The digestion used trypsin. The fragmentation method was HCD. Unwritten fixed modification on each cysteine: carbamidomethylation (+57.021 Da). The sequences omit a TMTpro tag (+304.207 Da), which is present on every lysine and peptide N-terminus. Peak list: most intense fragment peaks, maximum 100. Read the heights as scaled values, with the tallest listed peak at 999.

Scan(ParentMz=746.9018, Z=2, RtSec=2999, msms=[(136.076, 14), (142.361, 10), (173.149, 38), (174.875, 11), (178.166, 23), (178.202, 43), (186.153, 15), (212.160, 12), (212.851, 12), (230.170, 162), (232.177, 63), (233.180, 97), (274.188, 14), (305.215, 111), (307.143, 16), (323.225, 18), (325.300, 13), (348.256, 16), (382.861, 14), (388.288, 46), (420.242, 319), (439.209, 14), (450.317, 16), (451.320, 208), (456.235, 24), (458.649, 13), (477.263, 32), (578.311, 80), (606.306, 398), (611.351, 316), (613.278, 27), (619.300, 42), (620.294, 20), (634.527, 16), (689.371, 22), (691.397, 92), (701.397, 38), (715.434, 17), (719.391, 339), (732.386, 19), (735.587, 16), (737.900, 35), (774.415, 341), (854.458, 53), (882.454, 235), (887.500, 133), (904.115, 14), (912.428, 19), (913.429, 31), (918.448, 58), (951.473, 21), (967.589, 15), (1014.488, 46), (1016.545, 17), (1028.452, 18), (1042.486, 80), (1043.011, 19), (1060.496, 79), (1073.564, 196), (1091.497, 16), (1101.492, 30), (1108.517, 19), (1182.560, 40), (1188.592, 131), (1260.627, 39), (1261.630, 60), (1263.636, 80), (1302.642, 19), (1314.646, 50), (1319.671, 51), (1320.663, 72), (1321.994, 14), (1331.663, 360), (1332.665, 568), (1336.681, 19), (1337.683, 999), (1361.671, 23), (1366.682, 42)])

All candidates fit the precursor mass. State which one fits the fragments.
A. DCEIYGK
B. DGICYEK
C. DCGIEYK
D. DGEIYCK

D, peptide DGEIYCK.

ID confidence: 0.98
Ion assignments: 136.076 is immonium Y; 305.215 is whole tag; 420.242 is b1+; 451.320 is y1+; 477.263 is b2+; 578.311 is a3+; 606.306 is b3+; 611.351 is y2+; 691.397 is a4+; 719.391 is b4+; 737.900 is prec-H2O++; 774.415 is y3+; 854.458 is a5+; 882.454 is b5+; 887.500 is y4+; 1014.488 is a6+; 1016.545 is y5+; 1042.486 is b6+; 1073.564 is y6+